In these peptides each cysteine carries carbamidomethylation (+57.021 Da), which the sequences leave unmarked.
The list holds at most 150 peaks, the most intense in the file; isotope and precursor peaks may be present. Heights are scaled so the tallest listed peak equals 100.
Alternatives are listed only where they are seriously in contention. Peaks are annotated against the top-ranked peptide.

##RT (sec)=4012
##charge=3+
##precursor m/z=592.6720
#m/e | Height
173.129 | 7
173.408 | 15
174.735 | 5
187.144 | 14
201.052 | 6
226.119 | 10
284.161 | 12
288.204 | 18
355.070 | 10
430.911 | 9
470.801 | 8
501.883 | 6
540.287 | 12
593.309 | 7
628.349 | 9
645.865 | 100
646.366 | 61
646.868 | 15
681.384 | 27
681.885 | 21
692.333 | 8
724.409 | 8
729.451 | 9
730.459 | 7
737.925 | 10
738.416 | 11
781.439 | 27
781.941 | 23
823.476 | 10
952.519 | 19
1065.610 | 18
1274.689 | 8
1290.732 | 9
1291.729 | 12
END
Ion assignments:
mz,ion
288.20,y2 +LR
540.29,y4 +HD
724.41,y6 +AL
823.48,y7 +V
952.52,y8 +E
1065.61,y9 +I
1290.73,y11 +PQ
645.87,y11++
681.38,y12++ +A
737.93,y13++ +L
781.44,y14++ +S
284.16,b3-H2O
187.14,a2
226.12,int. PQ
646.37,y11++ isotope
646.87,y11++ 2nd isotope
681.89,y12++ isotope
781.94,y14++ isotope
1291.73,y11 isotope
Top hit: LTSLAPQIEVALHDLR
Posterior probability: 99%
Lower-ranked matches: nothing close
PTMs: none; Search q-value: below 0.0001; Stretches of unproven order: L1-T2, P6-Q7, A11-L12, H13-D14, L15-R16

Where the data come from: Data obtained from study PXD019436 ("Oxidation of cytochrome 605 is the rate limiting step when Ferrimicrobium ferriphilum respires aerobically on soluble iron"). Organism: Ferrimicrobium acidiphilum DSM 19497. Experimental condition: strain: DSM 19497; material: cells. Protease used: trypsin. The instrument in this experiment was Orbitrap Fusion; ions were fragmented by HCD.